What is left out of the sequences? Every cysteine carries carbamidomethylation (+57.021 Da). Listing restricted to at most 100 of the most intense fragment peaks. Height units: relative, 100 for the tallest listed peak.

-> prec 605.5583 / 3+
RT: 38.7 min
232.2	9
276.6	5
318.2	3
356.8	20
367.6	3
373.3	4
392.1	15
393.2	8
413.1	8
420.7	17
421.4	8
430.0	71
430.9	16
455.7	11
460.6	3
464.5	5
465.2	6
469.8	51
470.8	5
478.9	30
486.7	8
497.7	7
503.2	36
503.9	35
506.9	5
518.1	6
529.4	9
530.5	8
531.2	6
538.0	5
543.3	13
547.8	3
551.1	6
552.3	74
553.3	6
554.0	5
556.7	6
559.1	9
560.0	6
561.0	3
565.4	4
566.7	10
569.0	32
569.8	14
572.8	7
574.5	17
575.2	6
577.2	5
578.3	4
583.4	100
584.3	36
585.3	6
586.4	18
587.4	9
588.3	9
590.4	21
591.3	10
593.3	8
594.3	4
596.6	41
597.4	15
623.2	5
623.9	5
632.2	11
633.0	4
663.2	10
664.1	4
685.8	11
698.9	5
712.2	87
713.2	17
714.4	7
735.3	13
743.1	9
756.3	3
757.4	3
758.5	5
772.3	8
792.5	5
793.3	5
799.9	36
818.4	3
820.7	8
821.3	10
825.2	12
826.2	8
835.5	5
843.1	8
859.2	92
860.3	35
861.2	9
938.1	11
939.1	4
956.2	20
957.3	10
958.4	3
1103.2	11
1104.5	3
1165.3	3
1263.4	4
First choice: RGS(+79.97)GSACSLFCCCGR
Posterior probability: 0.55
Lower-ranked matches: RGSGS(+79.97)ACSLFCCCGR (0.40)
The peaks do not settle the modification site.
Protein's organism: Mus musculus | Measured neutral mass: 1813.653 Da
Assignments, taking the likeliest candidate: 583.4: b11-H3PO4++; 859.2: y6; 712.2: y5; 552.3: b10++ or y4; 430.0: b9-H3PO4++ or y6++; 469.8: b9-H2O++; 503.2: b10-H3PO4++; 860.3: y6 isotope; 478.9: b9++; 956.2: b9; 356.8: y5++; 713.2: y5 isotope; 392.1: y3; 543.3: b10-H2O++; 825.2: b8-H2O; 1103.2: b10; 632.2: b11++; 663.2: b12-H3PO4++; 957.3: b9 isotope; 232.2: y2; 743.1: b13-H3PO4++; 486.7: y7++; 1263.4: b11; 373.3: b8-H3PO4++; 756.3: b7

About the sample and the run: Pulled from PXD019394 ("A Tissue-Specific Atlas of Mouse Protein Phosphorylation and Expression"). Organism(s): Mus musculus. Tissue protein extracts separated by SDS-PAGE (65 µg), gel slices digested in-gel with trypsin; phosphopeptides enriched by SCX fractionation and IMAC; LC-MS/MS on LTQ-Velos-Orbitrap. Sample details: run type: fraction series; material: testis; extract: phosphopeptides, SCX-IMAC enrichment; fraction: 10. Enzyme used for proteolysis: trypsin. The experiment used CID for fragmentation. Fragment m/z values are accurate only to about 0.5.